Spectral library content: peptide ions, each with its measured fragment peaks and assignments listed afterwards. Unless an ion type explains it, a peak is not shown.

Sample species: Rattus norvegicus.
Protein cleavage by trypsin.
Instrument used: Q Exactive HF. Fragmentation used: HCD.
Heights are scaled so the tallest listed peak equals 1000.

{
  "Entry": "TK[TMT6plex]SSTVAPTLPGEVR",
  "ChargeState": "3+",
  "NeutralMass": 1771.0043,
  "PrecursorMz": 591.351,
  "ions": [[1215.736,99,"b10"],[1102.649,92,"b9"],[939.521,192,"y9"],[904.543,274,"b7"],[868.484,489,"y8"],[771.443,146,"y7"],[754.424,89,"y7-NH3"],[749.929,204,"b13(2+)"],[685.410,111,"b12(2+)"],[670.389,158,"y6"],[608.372,342,"b10(2+)"],[599.361,119,"b10-H2O(2+)"],[585.348,114,"precursor-H2O(3+)"],[570.323,84,"y11(2+)"],[557.305,630,"y5"],[551.830,433,"b9(2+)"],[284.124,232,"int PGE"],[279.157,163,"y5(2+)"],[274.187,849,"y2"],[230.171,1000,"cleaved tag"],[175.119,574,"y1"],[158.092,78,"y1-NH3"],[112.088,87,"immonium R-NH3"],[102.056,92,"immonium E"]]
}
Posterior probability: 0.90